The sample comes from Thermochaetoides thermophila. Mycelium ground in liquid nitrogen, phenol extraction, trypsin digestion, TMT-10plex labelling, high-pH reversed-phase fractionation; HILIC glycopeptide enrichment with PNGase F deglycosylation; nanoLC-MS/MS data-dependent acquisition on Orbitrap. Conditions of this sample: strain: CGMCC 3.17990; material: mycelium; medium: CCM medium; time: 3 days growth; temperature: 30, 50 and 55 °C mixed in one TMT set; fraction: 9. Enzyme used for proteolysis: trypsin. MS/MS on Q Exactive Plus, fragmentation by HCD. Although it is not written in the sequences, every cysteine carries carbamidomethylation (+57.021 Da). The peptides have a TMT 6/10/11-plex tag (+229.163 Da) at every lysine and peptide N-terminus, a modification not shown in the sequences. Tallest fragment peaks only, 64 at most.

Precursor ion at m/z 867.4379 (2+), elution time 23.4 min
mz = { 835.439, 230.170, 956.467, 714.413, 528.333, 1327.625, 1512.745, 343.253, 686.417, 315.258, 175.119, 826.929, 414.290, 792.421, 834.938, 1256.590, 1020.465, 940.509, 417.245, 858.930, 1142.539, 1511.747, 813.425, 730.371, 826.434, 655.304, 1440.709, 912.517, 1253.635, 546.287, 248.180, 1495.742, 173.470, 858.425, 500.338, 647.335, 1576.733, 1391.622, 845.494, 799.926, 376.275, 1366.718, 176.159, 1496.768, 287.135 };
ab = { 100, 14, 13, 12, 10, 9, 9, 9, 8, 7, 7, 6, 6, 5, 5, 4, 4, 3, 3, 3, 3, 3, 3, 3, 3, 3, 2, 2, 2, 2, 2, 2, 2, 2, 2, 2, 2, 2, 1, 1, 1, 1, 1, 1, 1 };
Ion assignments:
175.119  y1
417.245  y3
546.287  y4
647.335  y5
1020.465  y8
1391.622  y11
343.253  b1
414.290  b2
528.333  b3
714.413  b4
940.509  b6
287.135  y2-NH3
730.371  y6-CH4SO
956.467  y8-CH4SO
1142.539  y9-CH4SO
1256.590  y10-CH4SO
1327.625  y11-CH4SO
1253.635  b9-CH4SO
1366.718  b10-CH4SO
315.258  a1
500.338  a3
686.417  a4
912.517  a6
835.439  precursor-CH4SO²⁺
858.425  precursor-H2O²⁺
858.930  precursor-NH3²⁺
230.170  intact tag
Call: IANWPEM[Oxidation]TEIER
Estimated probability: 0.99
Mods: oxidation on M7
Chemical formula: C73[13C]4H121N18[15N]O24S
Bond coverage: 9 of 11
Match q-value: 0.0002
Source protein: Uncharacterized protein (CTHT_0007020, G0RYK5)
Taxon: Chaetomium thermophilum
Measured neutral mass: 1732.861 Da